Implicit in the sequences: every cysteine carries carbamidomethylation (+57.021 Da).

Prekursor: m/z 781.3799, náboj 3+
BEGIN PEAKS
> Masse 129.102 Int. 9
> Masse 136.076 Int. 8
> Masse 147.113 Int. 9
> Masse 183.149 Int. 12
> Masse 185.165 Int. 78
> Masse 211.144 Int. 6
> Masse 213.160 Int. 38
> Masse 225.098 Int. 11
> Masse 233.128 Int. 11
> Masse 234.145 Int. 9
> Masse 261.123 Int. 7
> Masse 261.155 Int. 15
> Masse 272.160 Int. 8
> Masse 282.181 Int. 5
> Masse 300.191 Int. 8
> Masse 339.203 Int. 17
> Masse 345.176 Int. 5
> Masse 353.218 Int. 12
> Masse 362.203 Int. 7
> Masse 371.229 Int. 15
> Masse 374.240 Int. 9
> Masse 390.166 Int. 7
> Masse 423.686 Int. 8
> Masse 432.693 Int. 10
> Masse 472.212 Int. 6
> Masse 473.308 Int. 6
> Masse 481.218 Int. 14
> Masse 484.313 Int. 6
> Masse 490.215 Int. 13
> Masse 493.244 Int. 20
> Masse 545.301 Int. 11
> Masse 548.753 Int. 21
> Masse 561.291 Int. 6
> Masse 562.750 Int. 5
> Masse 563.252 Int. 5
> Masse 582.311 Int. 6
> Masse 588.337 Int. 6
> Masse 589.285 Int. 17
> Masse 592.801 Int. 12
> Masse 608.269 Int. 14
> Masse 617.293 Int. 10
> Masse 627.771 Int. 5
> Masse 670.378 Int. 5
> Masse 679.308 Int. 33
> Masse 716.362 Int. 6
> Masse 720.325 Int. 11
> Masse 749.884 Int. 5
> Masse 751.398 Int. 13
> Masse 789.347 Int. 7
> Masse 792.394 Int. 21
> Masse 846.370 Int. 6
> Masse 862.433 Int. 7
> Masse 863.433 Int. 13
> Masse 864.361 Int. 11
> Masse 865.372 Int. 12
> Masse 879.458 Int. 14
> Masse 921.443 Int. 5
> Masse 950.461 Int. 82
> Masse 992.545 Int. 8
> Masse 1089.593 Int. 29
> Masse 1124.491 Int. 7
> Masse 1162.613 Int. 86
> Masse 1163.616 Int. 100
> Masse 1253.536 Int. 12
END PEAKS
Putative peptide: SHGAHVMSGPYEPLQYDVINK
Est. probability: 99%
Elemental formula: C104H156N28O32S
Monoisotopic mass: 2341.1161 Da
Bonds covered: 16 of 20
Observed mass: 2341.118 Da
Ion assignments: 129.10 (y1-H2O) | 136.08 (Y immonium) | 147.11 (y1) | 225.10 (b2) | 261.16 (y2) | 339.20 (internal PLQ) | 374.24 (y3) | 390.17 (internal PYE) | 423.69 (b9-H2O(2+)) | 432.69 (b9(2+)) | 473.31 (y4) | 481.22 (b10(2+)) | 490.22 (b5) | 545.30 (y9(2+)) | 561.29 (a6) | 562.75 (b11(2+)) | 563.25 (b11(2+) 13C) | 588.34 (y5) | 589.29 (b6) | 617.29 (internal PLQYD) | 716.36 (internal PLQYDV) | 720.33 (b7) | 751.40 (y6) | 789.35 (b8-H2O) | 846.37 (b9-H2O) | 862.43 (y7-NH3) | 879.46 (y7) | 992.55 (y8) | 1089.59 (y9) | 1124.49 (b11) | 1253.54 (b12)

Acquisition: Proteolysis: trypsin. Recorded on Orbitrap Fusion.